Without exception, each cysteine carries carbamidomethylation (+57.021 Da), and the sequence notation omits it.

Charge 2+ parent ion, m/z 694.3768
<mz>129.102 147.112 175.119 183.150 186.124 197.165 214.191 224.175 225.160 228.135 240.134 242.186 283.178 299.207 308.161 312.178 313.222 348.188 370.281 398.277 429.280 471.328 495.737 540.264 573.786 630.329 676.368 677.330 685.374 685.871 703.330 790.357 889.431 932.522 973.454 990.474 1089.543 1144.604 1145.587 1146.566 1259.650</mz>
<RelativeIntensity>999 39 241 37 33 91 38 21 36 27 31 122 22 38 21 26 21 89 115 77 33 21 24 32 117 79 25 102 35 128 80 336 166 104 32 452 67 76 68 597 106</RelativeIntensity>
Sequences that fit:
* KIGVTVSYNNHR 99%
Modified residues: none; Molecular formula: C60H98N20O18; Calculated mass: 1386.7368 Da; Mass error: +1.6 ppm; Explained intensity: 59%; Cleavages seen: 10 of 11; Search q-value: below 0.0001; Precursor neutral mass: 1386.739 Da; Order not fixed by the main ion series: none
Ion assignments: 175.12 (y1), 312.18 (y2), 540.26 (y4), 703.33 (y5), 790.36 (y6), 889.43 (y7), 990.47 (y8), 495.74 (y8^2), 1089.54 (y9), 1146.57 (y10), 573.79 (y10^2), 1259.65 (y11), 630.33 (y11^2), 242.19 (b2), 299.21 (b3), 398.28 (b4), 973.45 (y8-17), 224.18 (b2-18), 225.16 (b2-17), 214.19 (a2), 370.28 (a4), 685.37 (precursor-18^2)

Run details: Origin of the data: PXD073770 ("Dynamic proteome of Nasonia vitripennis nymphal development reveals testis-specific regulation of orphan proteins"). Organism(s): Nasonia vitripennis. The peptides result from digestion with trypsin. Spectra from Q Exactive HF.